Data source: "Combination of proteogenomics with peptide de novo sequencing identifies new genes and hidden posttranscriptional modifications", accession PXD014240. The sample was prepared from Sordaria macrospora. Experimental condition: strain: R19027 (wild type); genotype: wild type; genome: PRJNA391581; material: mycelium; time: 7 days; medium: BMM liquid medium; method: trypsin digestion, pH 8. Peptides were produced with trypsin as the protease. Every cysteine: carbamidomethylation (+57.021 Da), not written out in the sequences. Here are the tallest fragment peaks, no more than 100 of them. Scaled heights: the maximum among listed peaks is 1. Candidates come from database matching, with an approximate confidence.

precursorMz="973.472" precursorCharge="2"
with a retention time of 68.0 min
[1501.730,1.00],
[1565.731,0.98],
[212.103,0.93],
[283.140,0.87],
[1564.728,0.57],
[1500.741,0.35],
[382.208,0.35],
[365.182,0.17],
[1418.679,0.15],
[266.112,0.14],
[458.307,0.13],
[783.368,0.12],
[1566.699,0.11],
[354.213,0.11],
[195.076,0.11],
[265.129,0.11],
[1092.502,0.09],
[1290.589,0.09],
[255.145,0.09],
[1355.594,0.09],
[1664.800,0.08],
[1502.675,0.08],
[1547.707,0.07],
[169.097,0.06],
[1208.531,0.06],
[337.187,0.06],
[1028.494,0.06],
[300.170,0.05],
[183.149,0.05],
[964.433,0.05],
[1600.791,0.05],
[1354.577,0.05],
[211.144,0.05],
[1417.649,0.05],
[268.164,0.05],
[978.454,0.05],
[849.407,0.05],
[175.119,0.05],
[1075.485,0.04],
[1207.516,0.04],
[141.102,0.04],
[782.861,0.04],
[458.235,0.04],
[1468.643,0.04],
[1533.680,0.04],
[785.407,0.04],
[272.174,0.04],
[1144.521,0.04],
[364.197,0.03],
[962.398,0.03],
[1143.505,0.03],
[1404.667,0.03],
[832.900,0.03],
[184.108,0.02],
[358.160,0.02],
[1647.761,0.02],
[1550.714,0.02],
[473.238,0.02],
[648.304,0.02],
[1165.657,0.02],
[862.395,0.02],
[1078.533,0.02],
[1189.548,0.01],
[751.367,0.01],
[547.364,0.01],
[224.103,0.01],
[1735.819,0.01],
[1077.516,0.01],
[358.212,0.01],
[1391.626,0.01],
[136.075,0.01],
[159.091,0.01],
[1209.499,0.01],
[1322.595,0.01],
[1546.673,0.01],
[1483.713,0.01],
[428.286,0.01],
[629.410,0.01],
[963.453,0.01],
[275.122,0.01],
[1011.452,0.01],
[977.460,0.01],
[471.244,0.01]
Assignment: NPAVPLFDQDEM[Oxidation]DAIVR (confidence 99%)
PTMs: oxidation on M12
Calculated mass: 1944.9251 Da
Share of listed intensity explained: 66%
Protein match: Amidohydrolase-related domain-containing protein (SMACR_05765, A0A8S8ZPP5)
Measured neutral mass: 1944.929 Da
Labelled peaks: 175.119 [y1]; 458.307 [y4]; 849.407 [y7]; 964.433 [y8]; 1092.502 [y9]; 1207.516 [y10]; 1354.577 [y11]; 1564.728 [y13]; 782.861 [y13++]; 212.103 [b2]; 283.140 [b3]; 382.208 [b4]; 1028.494 [y9-CH4SO]; 1075.485 [y9-NH3]; 1290.589 [y11-CH4SO]; 1547.707 [y13-NH3]; 195.076 [b2-NH3]; 265.129 [b3-H2O]; 266.112 [b3-NH3]; 364.197 [b4-H2O]; 365.182 [b4-NH3]; 1355.594 [b12-H2O]; 184.108 [a2]; 255.145 [a3]; 354.213 [a4]; 141.102 [int(PA-CO)]; 169.097 [int(PA)]; 183.149 [int(PL-CO)]; 211.144 [int(PL)]; 268.164 [int(PAV)]; 358.212 [int(PLF)]; 473.238 [int(PLFD)]; 1565.731 [y13 isotope]